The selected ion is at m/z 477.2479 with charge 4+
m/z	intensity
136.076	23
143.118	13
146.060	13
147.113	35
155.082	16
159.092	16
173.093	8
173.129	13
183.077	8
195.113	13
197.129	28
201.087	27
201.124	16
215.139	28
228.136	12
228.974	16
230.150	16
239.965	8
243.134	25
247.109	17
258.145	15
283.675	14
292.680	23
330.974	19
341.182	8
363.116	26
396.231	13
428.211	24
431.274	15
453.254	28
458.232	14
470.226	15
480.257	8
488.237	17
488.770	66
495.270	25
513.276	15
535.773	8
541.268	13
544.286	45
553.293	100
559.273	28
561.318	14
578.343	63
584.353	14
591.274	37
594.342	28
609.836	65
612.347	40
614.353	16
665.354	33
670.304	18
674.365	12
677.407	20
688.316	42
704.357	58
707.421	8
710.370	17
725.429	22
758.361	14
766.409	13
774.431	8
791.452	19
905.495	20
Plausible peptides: {"TKEEAELEANNVFRQK": "high"}
Mods: none
Elemental formula: C81H132N24O29
Theoretical neutral mass: 1904.9592 Da
Precursor error: +1.7 ppm
Intensity explained: 56%
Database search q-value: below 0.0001
Source protein: UMP-CMP kinase 2, mitochondrial (Cmpk2, Q3U5Q7)
Species: Mus musculus
Neutral mass: 1904.962 Da
Assignments:
147.113	y1
173.093	int EA-CO
183.077	int EA-H2O
201.087	int EA
215.139	int EL-CO
230.150	b2
243.134	int EL
258.145	y2-NH3
341.182	b3-H2O
396.231	y6²⁺
431.274	y3
453.254	y7²⁺
470.226	b4-H2O
480.257	y8-NH3²⁺
488.237	b4
488.770	y8²⁺
541.268	b5-H2O
544.286	y9-H2O²⁺
553.293	y9²⁺
559.273	b5
561.318	y4-NH3
578.343	y4
609.836	y10²⁺
665.354	y11-H2O²⁺
670.304	b6-H2O
677.407	y5
688.316	b6
774.431	y6-NH3
791.452	y6
905.495	y7

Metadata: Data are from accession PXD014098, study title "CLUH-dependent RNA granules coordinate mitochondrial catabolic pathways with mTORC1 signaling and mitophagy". The sample analysed here came from Mus musculus. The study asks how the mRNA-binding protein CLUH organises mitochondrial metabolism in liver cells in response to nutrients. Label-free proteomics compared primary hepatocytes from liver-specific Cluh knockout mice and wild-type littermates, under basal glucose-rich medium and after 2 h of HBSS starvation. The peptides result from digestion with trypsin. Peptides were fragmented with HCD and the spectra were recorded on Q Exactive.